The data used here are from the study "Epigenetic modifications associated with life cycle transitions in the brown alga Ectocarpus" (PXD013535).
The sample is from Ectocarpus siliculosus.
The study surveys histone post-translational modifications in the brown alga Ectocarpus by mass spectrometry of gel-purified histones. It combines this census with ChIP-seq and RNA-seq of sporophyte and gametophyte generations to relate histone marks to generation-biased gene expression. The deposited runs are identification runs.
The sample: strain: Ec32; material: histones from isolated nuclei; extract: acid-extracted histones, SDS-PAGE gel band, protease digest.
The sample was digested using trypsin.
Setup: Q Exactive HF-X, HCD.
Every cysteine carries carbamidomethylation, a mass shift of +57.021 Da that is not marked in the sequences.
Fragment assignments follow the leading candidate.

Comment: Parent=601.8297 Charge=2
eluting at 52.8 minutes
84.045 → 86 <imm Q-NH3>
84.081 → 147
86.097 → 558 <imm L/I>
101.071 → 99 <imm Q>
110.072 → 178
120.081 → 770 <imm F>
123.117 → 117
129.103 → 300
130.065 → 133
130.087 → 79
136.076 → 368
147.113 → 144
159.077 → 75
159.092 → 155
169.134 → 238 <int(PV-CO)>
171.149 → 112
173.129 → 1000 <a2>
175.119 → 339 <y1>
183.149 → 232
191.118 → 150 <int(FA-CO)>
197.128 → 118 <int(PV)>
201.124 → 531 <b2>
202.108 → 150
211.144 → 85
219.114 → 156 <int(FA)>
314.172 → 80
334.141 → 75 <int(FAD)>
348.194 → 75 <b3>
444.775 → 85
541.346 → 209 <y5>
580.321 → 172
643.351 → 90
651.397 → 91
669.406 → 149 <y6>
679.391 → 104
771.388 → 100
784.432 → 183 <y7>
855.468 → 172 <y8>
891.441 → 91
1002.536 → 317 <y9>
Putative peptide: TVFADQGPVLR
Chance of being right: 99%
Modifications: none | Calculated monoisotopic mass: 1201.6455 Da | Error: -0.6 ppm | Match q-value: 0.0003 | Protein match: Large ribosomal subunit protein uL22c (rpl22, D1J747) | Protein's organism: Ectocarpus siliculosus | Measured neutral mass: 1201.645 Da